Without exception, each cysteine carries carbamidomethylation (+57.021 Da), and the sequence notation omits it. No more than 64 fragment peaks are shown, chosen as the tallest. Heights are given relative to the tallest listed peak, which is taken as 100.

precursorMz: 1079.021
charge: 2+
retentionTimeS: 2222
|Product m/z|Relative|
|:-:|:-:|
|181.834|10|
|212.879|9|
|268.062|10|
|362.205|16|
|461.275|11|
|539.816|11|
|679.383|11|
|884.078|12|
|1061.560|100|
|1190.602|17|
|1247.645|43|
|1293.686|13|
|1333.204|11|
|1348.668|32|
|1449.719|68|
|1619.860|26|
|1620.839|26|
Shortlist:
  SSSEFGITTGEPGLDFAVSQK (probable)
Modified residues: none; Formula: C94H145N23O35; Share of listed intensity explained: 76%; Observed mass: 2156.027 Da; Residues whose order the peaks leave open: S1-F5, G6-I7, P12-D15, F16-A17, S19-K21
Fragment matches:
ion	m/z
y3+	362.21
y4+	461.28
y6+	679.38
y10+	1061.56
y11+	1190.60
y12+	1247.65
y13+	1348.67
y14+	1449.72
y16+	1619.86

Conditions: The sample was taken from Ferrimicrobium acidiphilum DSM 19497. The sample: strain: DSM 19497; material: cells. Digestion enzyme: trypsin. Fragmentation was carried out by HCD, with Orbitrap Fusion as the instrument.